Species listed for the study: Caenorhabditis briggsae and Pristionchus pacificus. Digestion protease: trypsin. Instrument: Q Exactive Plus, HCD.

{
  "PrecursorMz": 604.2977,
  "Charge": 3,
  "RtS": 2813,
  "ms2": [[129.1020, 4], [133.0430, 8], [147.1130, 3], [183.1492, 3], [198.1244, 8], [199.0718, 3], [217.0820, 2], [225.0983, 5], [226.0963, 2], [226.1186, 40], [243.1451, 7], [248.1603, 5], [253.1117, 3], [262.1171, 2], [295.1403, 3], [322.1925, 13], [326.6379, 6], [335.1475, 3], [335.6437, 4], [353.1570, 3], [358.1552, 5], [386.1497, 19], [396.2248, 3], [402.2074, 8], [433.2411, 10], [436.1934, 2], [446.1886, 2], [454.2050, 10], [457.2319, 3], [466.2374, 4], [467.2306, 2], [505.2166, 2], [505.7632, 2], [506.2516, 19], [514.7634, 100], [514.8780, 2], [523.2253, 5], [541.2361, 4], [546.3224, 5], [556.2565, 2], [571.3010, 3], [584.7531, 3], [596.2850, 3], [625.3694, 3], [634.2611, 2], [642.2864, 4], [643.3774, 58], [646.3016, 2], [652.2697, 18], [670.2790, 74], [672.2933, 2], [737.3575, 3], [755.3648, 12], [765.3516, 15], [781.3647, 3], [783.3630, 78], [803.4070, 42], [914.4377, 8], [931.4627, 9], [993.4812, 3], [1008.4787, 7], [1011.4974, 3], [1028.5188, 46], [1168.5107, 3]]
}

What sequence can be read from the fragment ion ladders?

The precursor ion (m/z 604.2977, charge 3+) has a neutral mass of 1809.871 Da.

y series (read from the C-terminus; start 19.018, water plus a proton):
y1 147.1130: +128.0952 = K
y2 248.1603: +101.0473 = T
y4 433.2411: +185.0808 = a gap consistent with A + N, or G + Q
y5 546.3224: +113.0813 = L/I
y6 643.3774: +97.0550 = P
y7 803.4070: +160.0296 = C(+57.02)
y8 931.4627: +128.0557 = Q
y9 1028.5188: +97.0561 = P
Final y -> MH+: 782.36 = a gap (residues unknown)

b ions, from the N-terminus, starting at a proton (1.007):
b2 225.0983: +224.0910 = a gap consistent with H + S
b3 353.1570: +128.0587 = Q
b4 454.2050: +101.0480 = T
b5 541.2361: +87.0311 = S
b6 670.2790: +129.0429 = E
b7 783.3630: +113.0840 = L/I
b9 1008.4787: +225.1157 = a gap consistent with P + Q
b10 1168.5107: +160.0320 = C(+57.02)

Combined: <gap 224.0910>QTSELPQC[Carbamidomethyl]PL<gap 185.0808>TK. These steps give only the mass of each gap. Mass does not tell L from I, so L stands for either.

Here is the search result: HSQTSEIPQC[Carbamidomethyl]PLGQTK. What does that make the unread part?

224.0910 Da is HS, whose residues add up to 224.091.
185.0808 Da is GQ, whose residues add up to 185.080.
Calculated mass 1809.868 Da; observed 1809.871 Da.

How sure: high
What each peak is:
ion	m/z
y1-H2O+	129.1020
imm(C(cam))	133.0430
y1+	147.1130
internal PQ-CO	198.1244
internal SE-H2O	199.0718
internal SE	217.0820
b2+	225.0983
internal PQ	226.1186
y2+	248.1603
b5-H2O++	262.1171
y6++	322.1925
b6-H2O++	326.6379
b3-H2O+	335.1475
b6++	335.6437
b3+	353.1570
internal PQC[Carbamidomethyl]	386.1497
internal PLGQ	396.2248
y7++	402.2074
y4+	433.2411
b4-H2O+	436.1934
internal QTSE	446.1886
b4+	454.2050
y8-H2O++	457.2319
y8++	466.2374
y9-H2O++	505.7632
y9-NH3++	506.2516
y9++	514.7634
b5-H2O+	523.2253
b5+	541.2361
y5+	546.3224
y10++	571.3010
b10++	584.7531
internal PQC[Carbamidomethyl]PL	596.2850
y6-H2O+	625.3694
a6+	642.2864
y6+	643.3774
b6-H2O+	652.2697
b6+	670.2790
a7+	755.3648
b7-H2O+	765.3516
b7+	783.3630
y7+	803.4070
y8-NH3+	914.4377
y8+	931.4627
b9+	1008.4787
y9-NH3+	1011.4974
y9+	1028.5188
b10+	1168.5107